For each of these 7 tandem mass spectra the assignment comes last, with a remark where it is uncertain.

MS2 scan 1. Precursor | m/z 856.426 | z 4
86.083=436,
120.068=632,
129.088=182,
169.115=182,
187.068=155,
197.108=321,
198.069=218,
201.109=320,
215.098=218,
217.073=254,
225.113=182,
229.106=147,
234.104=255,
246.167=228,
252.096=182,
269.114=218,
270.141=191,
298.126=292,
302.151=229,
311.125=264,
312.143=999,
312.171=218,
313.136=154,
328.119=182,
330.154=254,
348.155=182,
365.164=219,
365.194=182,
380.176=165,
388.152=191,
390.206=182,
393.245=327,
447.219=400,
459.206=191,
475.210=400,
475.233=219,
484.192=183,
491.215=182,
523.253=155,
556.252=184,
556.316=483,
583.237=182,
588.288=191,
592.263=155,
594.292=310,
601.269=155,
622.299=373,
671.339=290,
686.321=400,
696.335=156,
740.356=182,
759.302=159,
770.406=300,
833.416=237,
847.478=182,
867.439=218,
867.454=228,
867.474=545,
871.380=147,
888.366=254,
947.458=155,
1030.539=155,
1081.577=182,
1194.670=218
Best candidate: INHSYAFGGTQM[Oxidation]TVDTVENFLDVPVDYFVK (90%)
PTMs: oxidation on M12; Matched intensity: 16%; Backbone bonds with an ion: 8 of 29; Measured neutral mass: 3421.675 Da
Matched peaks:
86.083=436 "?",
120.068=632 "?",
129.088=182 "?",
169.115=182 "?",
187.068=155 "?",
197.108=321 "?",
198.069=218 "?",
201.109=320 "?",
215.098=218 "?",
217.073=254 "?",
225.113=182 "?",
229.106=147 "?",
234.104=255 "?",
246.167=228 "?",
252.096=182 "?",
269.114=218 "?",
270.141=191 "?",
298.126=292 "?",
302.151=229 "?",
311.125=264 "?",
312.143=999 "?",
312.171=218 "?",
313.136=154 "?",
328.119=182 "?",
330.154=254 "?",
348.155=182 "?",
365.164=219 "?",
365.194=182 "b3",
380.176=165 "?",
388.152=191 "?",
390.206=182 "?",
393.245=327 "y3",
447.219=400 "?",
459.206=191 "?",
475.210=400 "?",
475.233=219 "?",
484.192=183 "?",
491.215=182 "?",
523.253=155 "?",
556.252=184 "?",
556.316=483 "y4",
583.237=182 "?",
588.288=191 "?",
592.263=155 "?",
594.292=310 "?",
601.269=155 "?",
622.299=373 "?",
671.339=290 "y5",
686.321=400 "b6",
696.335=156 "?",
740.356=182 "?",
759.302=159 "?",
770.406=300 "y6",
833.416=237 "y14-H2O^2+",
847.478=182 "?",
867.439=218 "?",
867.454=228 "y7",
867.474=545 "?",
871.380=147 "?",
888.366=254 "?",
947.458=155 "?",
1030.539=155 "?",
1081.577=182 "y9",
1194.670=218 "?"

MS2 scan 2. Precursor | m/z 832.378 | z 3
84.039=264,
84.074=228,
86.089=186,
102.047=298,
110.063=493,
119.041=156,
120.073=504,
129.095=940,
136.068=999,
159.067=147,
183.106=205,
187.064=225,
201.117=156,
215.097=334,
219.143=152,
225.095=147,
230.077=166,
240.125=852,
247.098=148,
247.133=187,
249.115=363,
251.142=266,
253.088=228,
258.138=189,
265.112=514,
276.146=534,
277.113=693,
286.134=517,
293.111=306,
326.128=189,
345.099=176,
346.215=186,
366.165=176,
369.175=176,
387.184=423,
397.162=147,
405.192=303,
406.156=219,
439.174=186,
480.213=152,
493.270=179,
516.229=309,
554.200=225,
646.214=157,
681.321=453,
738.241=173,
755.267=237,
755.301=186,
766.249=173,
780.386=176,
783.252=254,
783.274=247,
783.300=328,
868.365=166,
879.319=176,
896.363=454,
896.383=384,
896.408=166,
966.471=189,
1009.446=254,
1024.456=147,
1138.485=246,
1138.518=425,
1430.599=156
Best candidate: NDDWDHLLEYEVDAVFEEKE (99%)
PTMs: none; Matched intensity: 24%; Backbone bonds with an ion: 11 of 19; Protein: Septum site-determining protein DivIVA (divIVA, P71021); Species: Bacillus subtilis; Measured neutral mass: 2494.112 Da
Matched peaks:
84.039=264 "?",
84.074=228 "?",
86.089=186 "?",
102.047=298 "?",
110.063=493 "?",
119.041=156 "?",
120.073=504 "?",
129.095=940 "?",
136.068=999 "?",
159.067=147 "?",
183.106=205 "?",
187.064=225 "?",
201.117=156 "?",
215.097=334 "?",
219.143=152 "?",
225.095=147 "?",
230.077=166 "b2",
240.125=852 "?",
247.098=148 "?",
247.133=187 "?",
249.115=363 "?",
251.142=266 "?",
253.088=228 "?",
258.138=189 "?",
265.112=514 "?",
276.146=534 "?",
277.113=693 "?",
286.134=517 "?",
293.111=306 "?",
326.128=189 "?",
345.099=176 "b3",
346.215=186 "?",
366.165=176 "?",
369.175=176 "?",
387.184=423 "y3-H2O",
397.162=147 "?",
405.192=303 "y3",
406.156=219 "?",
439.174=186 "WDH internal",
480.213=152 "?",
493.270=179 "?",
516.229=309 "y4-H2O",
554.200=225 "DWDH internal",
646.214=157 "b5",
681.321=453 "y5",
738.241=173 "?",
755.267=237 "?",
755.301=186 "?",
766.249=173 "b6-NH3",
780.386=176 "y6",
783.252=254 "?",
783.274=247 "b6",
783.300=328 "?",
868.365=166 "a7",
879.319=176 "b7-NH3",
896.363=454 "b7",
896.383=384 "?",
896.408=166 "?",
966.471=189 "?",
1009.446=254 "b8",
1024.456=147 "?",
1138.485=246 "b9",
1138.518=425 "?",
1430.599=156 "b11"

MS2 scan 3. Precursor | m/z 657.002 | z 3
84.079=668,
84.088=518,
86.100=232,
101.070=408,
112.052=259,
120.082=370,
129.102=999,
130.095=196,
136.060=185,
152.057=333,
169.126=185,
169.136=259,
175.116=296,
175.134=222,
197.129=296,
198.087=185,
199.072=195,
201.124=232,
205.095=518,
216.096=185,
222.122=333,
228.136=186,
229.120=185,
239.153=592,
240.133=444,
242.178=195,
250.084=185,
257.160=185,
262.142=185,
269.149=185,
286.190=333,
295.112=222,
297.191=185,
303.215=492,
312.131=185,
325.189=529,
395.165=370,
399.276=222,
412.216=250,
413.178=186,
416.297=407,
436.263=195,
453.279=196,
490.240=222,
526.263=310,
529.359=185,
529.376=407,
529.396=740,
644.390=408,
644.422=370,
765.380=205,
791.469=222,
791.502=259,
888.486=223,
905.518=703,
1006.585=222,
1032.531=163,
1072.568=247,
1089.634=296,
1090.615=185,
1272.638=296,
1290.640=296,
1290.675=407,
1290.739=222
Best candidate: KQPVQSNTT[Phospho]NFDILKR (45%) / KQPVQSNT[Phospho]TNFDILKR (45%) / KQPVQS[Phospho]NTTNFDILKR (10%)
The fragments leave the site open.
Protein: Cell cycle protein GpsB (gpsB, P0CI74); Species: Bacillus subtilis; Measured neutral mass: 1967.984 Da
Matched peaks (top candidate):
84.079=668 "imm. K-NH3",
84.088=518 "?",
86.100=232 "?",
101.070=408 "imm. Q",
112.052=259 "?",
120.082=370 "imm. F",
129.102=999 "?",
130.095=196 "?",
136.060=185 "?",
152.057=333 "?",
169.126=185 "?",
169.136=259 "?",
175.116=296 "y1",
175.134=222 "?",
197.129=296 "?",
198.087=185 "?",
199.072=195 "?",
201.124=232 "?",
205.095=518 "?",
216.096=185 "?",
222.122=333 "?",
228.136=186 "?",
229.120=185 "?",
239.153=592 "b2-H2O",
240.133=444 "b2-NH3",
242.178=195 "?",
250.084=185 "?",
257.160=185 "b2",
262.142=185 "?",
269.149=185 "?",
286.190=333 "y2-NH3",
295.112=222 "?",
297.191=185 "?",
303.215=492 "y2",
312.131=185 "?",
325.189=529 "QPV internal",
395.165=370 "?",
399.276=222 "y3-NH3",
412.216=250 "PVQS internal",
413.178=186 "?",
416.297=407 "y3",
436.263=195 "b4-NH3",
453.279=196 "b4",
490.240=222 "?",
526.263=310 "PVQSN internal",
529.359=185 "?",
529.376=407 "y4",
529.396=740 "?",
644.390=408 "?",
644.422=370 "y5",
765.380=205 "b7-NH3",
791.469=222 "y6",
791.502=259 "?",
888.486=223 "y7-NH3",
905.518=703 "y7",
1006.585=222 "?",
1032.531=163 "?",
1072.568=247 "?",
1089.634=296 "?",
1090.615=185 "?",
1272.638=296 "?",
1290.640=296 "?",
1290.675=407 "y11-H3PO4",
1290.739=222 "?"

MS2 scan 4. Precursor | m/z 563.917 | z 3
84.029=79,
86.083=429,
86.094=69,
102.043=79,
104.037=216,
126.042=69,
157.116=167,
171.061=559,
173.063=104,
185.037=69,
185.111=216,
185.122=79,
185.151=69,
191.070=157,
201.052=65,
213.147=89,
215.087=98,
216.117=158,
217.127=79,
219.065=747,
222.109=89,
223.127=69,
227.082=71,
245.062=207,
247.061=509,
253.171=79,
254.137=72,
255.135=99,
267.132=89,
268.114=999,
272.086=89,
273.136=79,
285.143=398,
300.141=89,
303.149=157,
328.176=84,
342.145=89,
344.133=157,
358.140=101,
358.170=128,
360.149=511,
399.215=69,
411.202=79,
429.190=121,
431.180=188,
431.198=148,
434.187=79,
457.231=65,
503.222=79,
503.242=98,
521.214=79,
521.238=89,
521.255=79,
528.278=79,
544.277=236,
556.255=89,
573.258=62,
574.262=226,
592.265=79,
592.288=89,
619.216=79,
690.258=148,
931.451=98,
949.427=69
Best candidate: DMLALVDELASMSS[Phospho]K (60%) / DMLALVDELASMS[Phospho]SK (20%) / DMLALVDELAS[Phospho]MSSK (5%)
The fragments leave the site open.
Protein: NADH dehydrogenase (ahpF, P42974); Species: Bacillus subtilis; Measured neutral mass: 1688.729 Da
Matched peaks (top candidate):
84.029=79 "?",
86.083=429 "?",
86.094=69 "imm. L/I",
102.043=79 "?",
104.037=216 "?",
126.042=69 "?",
157.116=167 "?",
171.061=559 "?",
173.063=104 "?",
185.037=69 "?",
185.111=216 "?",
185.122=79 "?",
185.151=69 "?",
191.070=157 "?",
201.052=65 "?",
213.147=89 "?",
215.087=98 "?",
216.117=158 "?",
217.127=79 "?",
219.065=747 "?",
222.109=89 "?",
223.127=69 "?",
227.082=71 "?",
245.062=207 "?",
247.061=509 "?",
253.171=79 "?",
254.137=72 "?",
255.135=99 "?",
267.132=89 "?",
268.114=999 "?",
272.086=89 "?",
273.136=79 "?",
285.143=398 "?",
300.141=89 "?",
303.149=157 "?",
328.176=84 "?",
342.145=89 "b3-H2O",
344.133=157 "?",
358.140=101 "?",
358.170=128 "?",
360.149=511 "?",
399.215=69 "?",
411.202=79 "?",
429.190=121 "?",
431.180=188 "?",
431.198=148 "b4",
434.187=79 "?",
457.231=65 "?",
503.222=79 "?",
503.242=98 "?",
521.214=79 "?",
521.238=89 "y5-H3PO4",
521.255=79 "?",
528.278=79 "?",
544.277=236 "b5",
556.255=89 "?",
573.258=62 "?",
574.262=226 "?",
592.265=79 "y6-H3PO4",
592.288=89 "?",
619.216=79 "y5",
690.258=148 "y6",
931.451=98 "?",
949.427=69 "y9-H3PO4"

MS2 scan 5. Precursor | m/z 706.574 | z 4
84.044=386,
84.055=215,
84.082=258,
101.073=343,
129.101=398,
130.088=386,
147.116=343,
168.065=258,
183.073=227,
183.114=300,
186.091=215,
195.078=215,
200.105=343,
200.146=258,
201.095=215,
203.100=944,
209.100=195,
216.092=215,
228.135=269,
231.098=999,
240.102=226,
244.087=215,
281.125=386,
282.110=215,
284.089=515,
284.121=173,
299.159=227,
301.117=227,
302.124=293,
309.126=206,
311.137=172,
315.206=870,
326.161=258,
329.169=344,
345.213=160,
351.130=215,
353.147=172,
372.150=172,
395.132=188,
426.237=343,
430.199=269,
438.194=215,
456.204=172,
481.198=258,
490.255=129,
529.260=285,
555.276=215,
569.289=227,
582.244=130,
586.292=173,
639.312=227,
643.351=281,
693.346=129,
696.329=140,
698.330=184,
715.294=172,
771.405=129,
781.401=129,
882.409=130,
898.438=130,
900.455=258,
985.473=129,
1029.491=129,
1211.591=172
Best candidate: TEAQVQS[Phospho]TAEAGQDVAKEEQAQEPAK (50%) / TEAQVQST[Phospho]AEAGQDVAKEEQAQEPAK (40%)
The fragments leave the site open.
Protein: Dihydrolipoyllysine-residue acetyltransferase component of pyruvate dehydrogenase complex (pdhC, P21883); Species: Bacillus subtilis; Measured neutral mass: 2822.267 Da
Matched peaks (top candidate):
84.044=386 "imm. E-H2O",
84.055=215 "?",
84.082=258 "imm. K-NH3",
101.073=343 "imm. Q",
129.101=398 "?",
130.088=386 "y1-NH3",
147.116=343 "y1",
168.065=258 "?",
183.073=227 "?",
183.114=300 "?",
186.091=215 "?",
195.078=215 "?",
200.105=343 "?",
200.146=258 "?",
201.095=215 "?",
203.100=944 "a2",
209.100=195 "?",
216.092=215 "?",
228.135=269 "?",
231.098=999 "b2",
240.102=226 "?",
244.087=215 "?",
281.125=386 "?",
282.110=215 "?",
284.089=515 "?",
284.121=173 "b3-H2O",
299.159=227 "?",
301.117=227 "GQD internal",
302.124=293 "?",
309.126=206 "?",
311.137=172 "?",
315.206=870 "y3",
326.161=258 "?",
329.169=344 "?",
345.213=160 "?",
351.130=215 "?",
353.147=172 "?",
372.150=172 "?",
395.132=188 "?",
426.237=343 "y4-H2O",
430.199=269 "b4",
438.194=215 "?",
456.204=172 "?",
481.198=258 "?",
490.255=129 "?",
529.260=285 "b5",
555.276=215 "y5-NH3",
569.289=227 "?",
582.244=130 "?",
586.292=173 "?",
639.312=227 "b6-H2O",
643.351=281 "y6",
693.346=129 "?",
696.329=140 "?",
698.330=184 "?",
715.294=172 "?",
771.405=129 "y7",
781.401=129 "?",
882.409=130 "?",
898.438=130 "b9-H3PO4",
900.455=258 "y8",
985.473=129 "?",
1029.491=129 "y9",
1211.591=172 "y11-NH3"

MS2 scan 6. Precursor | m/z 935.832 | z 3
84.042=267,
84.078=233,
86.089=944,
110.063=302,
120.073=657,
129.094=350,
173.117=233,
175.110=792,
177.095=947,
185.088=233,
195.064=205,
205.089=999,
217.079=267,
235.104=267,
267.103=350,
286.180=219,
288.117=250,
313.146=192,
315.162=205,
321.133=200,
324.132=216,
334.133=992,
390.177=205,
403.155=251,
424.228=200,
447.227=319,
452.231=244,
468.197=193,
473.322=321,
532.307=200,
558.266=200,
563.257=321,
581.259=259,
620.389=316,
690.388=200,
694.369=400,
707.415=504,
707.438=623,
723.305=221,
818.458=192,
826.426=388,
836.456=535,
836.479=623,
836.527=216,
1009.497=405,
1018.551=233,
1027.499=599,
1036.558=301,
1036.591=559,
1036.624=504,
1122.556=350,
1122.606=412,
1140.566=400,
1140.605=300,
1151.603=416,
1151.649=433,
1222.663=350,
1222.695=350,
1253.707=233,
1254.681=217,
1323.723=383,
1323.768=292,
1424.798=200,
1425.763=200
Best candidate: GFEIIEHGGSLIQTTADTVESFGIKR (90%)
PTMs: none; Matched intensity: 25%; Backbone bonds with an ion: 11 of 25; Protein: Uncharacterized peptidase YqhT (yqhT, P54518); Species: Bacillus subtilis; Measured neutral mass: 2804.474 Da
Matched peaks:
84.042=267 "?",
84.078=233 "?",
86.089=944 "?",
110.063=302 "?",
120.073=657 "?",
129.094=350 "?",
173.117=233 "?",
175.110=792 "?",
177.095=947 "?",
185.088=233 "?",
195.064=205 "?",
205.089=999 "?",
217.079=267 "?",
235.104=267 "?",
267.103=350 "?",
286.180=219 "?",
288.117=250 "?",
313.146=192 "?",
315.162=205 "?",
321.133=200 "?",
324.132=216 "EHG internal",
334.133=992 "?",
390.177=205 "?",
403.155=251 "?",
424.228=200 "?",
447.227=319 "b4",
452.231=244 "?",
468.197=193 "?",
473.322=321 "y4",
532.307=200 "?",
558.266=200 "?",
563.257=321 "?",
581.259=259 "?",
620.389=316 "y5",
690.388=200 "y6-NH3",
694.369=400 "?",
707.415=504 "y6",
707.438=623 "?",
723.305=221 "?",
818.458=192 "y7-H2O",
826.426=388 "b7",
836.456=535 "y7",
836.479=623 "?",
836.527=216 "?",
1009.497=405 "?",
1018.551=233 "y9-H2O",
1027.499=599 "b10",
1036.558=301 "?",
1036.591=559 "y9",
1036.624=504 "?",
1122.556=350 "b11-H2O",
1122.606=412 "?",
1140.566=400 "b11",
1140.605=300 "?",
1151.603=416 "y10",
1151.649=433 "?",
1222.663=350 "y11",
1222.695=350 "?",
1253.707=233 "?",
1254.681=217 "?",
1323.723=383 "?",
1323.768=292 "?",
1424.798=200 "?",
1425.763=200 "?"

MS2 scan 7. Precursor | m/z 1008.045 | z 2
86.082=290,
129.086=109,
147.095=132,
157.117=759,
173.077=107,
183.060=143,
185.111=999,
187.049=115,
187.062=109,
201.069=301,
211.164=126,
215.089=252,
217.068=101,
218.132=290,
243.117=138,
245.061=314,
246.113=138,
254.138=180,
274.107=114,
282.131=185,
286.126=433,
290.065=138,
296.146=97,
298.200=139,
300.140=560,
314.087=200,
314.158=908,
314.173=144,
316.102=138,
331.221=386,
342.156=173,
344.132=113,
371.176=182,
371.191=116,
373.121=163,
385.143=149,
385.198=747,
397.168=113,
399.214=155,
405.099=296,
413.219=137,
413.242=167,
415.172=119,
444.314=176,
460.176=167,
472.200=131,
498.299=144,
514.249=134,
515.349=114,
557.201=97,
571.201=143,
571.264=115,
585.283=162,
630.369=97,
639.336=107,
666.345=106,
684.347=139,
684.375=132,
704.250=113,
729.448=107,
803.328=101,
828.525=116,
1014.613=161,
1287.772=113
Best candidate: AIEAVDEC[Carbamidomethyl]LGEVVDAILAK (90%)
PTMs: carbamidomethylation on C8; Matched intensity: 5%; Backbone bonds with an ion: 5 of 18; Protein: 2,3-bisphosphoglycerate-independent phosphoglycerate mutase (gpmI, P39773); Species: Bacillus subtilis; Measured neutral mass: 2014.075 Da
Matched peaks:
86.082=290 "?",
129.086=109 "?",
147.095=132 "?",
157.117=759 "?",
173.077=107 "?",
183.060=143 "?",
185.111=999 "?",
187.049=115 "?",
187.062=109 "?",
201.069=301 "?",
211.164=126 "?",
215.089=252 "?",
217.068=101 "?",
218.132=290 "?",
243.117=138 "?",
245.061=314 "?",
246.113=138 "?",
254.138=180 "?",
274.107=114 "?",
282.131=185 "?",
286.126=433 "?",
290.065=138 "?",
296.146=97 "?",
298.200=139 "?",
300.140=560 "?",
314.087=200 "?",
314.158=908 "?",
314.173=144 "b3",
316.102=138 "?",
331.221=386 "?",
342.156=173 "?",
344.132=113 "?",
371.176=182 "?",
371.191=116 "?",
373.121=163 "?",
385.143=149 "?",
385.198=747 "?",
397.168=113 "?",
399.214=155 "?",
405.099=296 "?",
413.219=137 "?",
413.242=167 "?",
415.172=119 "?",
444.314=176 "y4",
460.176=167 "?",
472.200=131 "?",
498.299=144 "?",
514.249=134 "?",
515.349=114 "y5",
557.201=97 "?",
571.201=143 "?",
571.264=115 "?",
585.283=162 "?",
630.369=97 "?",
639.336=107 "?",
666.345=106 "?",
684.347=139 "?",
684.375=132 "?",
704.250=113 "?",
729.448=107 "y7",
803.328=101 "?",
828.525=116 "y8",
1014.613=161 "?",
1287.772=113 "?"

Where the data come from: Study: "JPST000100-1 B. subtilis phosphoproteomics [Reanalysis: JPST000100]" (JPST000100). Species of origin: Bacillus subtilis. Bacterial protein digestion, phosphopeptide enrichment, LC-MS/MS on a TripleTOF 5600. The digestion used trypsin. MS instrument: TripleTOF 5600.